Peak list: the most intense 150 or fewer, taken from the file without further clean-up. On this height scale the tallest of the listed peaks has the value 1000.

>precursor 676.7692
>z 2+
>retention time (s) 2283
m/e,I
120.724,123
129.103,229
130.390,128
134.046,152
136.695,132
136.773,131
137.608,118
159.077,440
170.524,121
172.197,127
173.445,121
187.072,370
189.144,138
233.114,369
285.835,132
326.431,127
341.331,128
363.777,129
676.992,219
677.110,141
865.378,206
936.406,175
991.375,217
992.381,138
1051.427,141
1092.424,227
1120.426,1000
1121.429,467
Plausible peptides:
- DADDASRMEEVD (99%)
Molecular formula: C51H81N15O26S | Calculated monoisotopic mass: 1351.5198 Da | Intensity explained: 63% | Bonds covered: 7 of 11 | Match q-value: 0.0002 | Protein match: Heat shock protein 83 (LOC113496266, A0A7E5VSK5) | Residues: 711-722 | Taxon: Trichoplusia ni | Order not fixed by the main ion series: D1-A2, S6-E9
Identified fragments:
| m/z | ion |
|---|---|
| 134.046 | y1 |
| 159.077 | a2 |
| 187.072 | b2 |
| 233.114 | y2 |
| 865.378 | y7 |
| 936.406 | y8 |
| 991.375 | b9 |
| 992.381 | b9 isotope |
| 1051.427 | y9 |
| 1092.424 | a10 |
| 1120.426 | b10 |
| 1121.429 | b10 isotope |

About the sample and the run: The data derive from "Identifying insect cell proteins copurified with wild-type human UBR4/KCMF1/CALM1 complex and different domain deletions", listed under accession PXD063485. In terms of species, the sample is from Trichoplusia ni. Recorded for this sample: strain: High Five cells; material: purified recombinant human UBR4/KCMF1/CALM1 complex with copurified insect proteins; extract: HisTrap affinity and size-exclusion purification. Digestion was done with Asp-N. Instrument and fragmentation method: Orbitrap Exploris 480, HCD.